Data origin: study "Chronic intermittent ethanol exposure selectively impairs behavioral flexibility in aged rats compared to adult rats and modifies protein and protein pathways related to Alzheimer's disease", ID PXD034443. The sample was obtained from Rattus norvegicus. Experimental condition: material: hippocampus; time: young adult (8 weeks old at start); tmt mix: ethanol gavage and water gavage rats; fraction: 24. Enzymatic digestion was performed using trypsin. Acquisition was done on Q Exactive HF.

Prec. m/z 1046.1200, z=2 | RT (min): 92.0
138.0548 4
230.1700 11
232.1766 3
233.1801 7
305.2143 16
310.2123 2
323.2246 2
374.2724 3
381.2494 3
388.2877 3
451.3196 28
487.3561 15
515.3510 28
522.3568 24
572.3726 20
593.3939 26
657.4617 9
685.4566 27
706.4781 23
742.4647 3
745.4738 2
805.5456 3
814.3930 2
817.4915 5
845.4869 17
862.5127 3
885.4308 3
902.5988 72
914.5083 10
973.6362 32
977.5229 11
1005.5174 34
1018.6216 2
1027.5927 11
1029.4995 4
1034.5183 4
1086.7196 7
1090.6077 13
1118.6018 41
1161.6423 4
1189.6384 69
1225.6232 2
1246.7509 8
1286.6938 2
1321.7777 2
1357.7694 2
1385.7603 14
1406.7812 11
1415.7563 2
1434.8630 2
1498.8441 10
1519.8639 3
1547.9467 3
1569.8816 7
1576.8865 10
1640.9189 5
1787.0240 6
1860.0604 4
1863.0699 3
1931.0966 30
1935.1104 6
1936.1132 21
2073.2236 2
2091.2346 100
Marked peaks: {"451.3196": "y1", "522.3568": "y2", "593.3939": "y3", "706.4781": "y4", "805.5456": "y5", "902.5988": "y6", "973.6362": "y7", "1086.7196": "y8", "1246.7509": "y9", "1406.7812": "y10", "1519.8639": "y11", "1576.8865": "y12", "515.3510": "b2", "572.3726": "b3", "685.4566": "b4", "845.4869": "b5", "1005.5174": "b6", "1118.6018": "b7", "1189.6384": "b8", "1286.6938": "b9", "1385.7603": "b10", "1498.8441": "b11", "1569.8816": "b12", "1640.9189": "b13", "374.2724": "a1", "487.3561": "a2", "657.4617": "a4", "817.4915": "a5", "977.5229": "a6", "1090.6077": "a7", "1161.6423": "a8", "1357.7694": "a10", "2091.2346": "precursor", "310.2123": "int. PVL", "381.2494": "int. IAPV", "305.2143": "whole tag"}
Call: (tmtpro)-PIGLC(cam)C(cam)IAPVLAAK(tmtpro)
Certainty: almost certain, 99%
Runners-up: n/a
PTMs: a TMTpro tag on the N-terminus, carbamidomethylation on C5, carbamidomethylation on C6 and a TMTpro tag on K14
Formula: C82[13C]14H165N19[15N]4O23S2
Calculated mass: 2090.2241 Da
Explained intensity: 82%
Cleavages seen: 12 of 13
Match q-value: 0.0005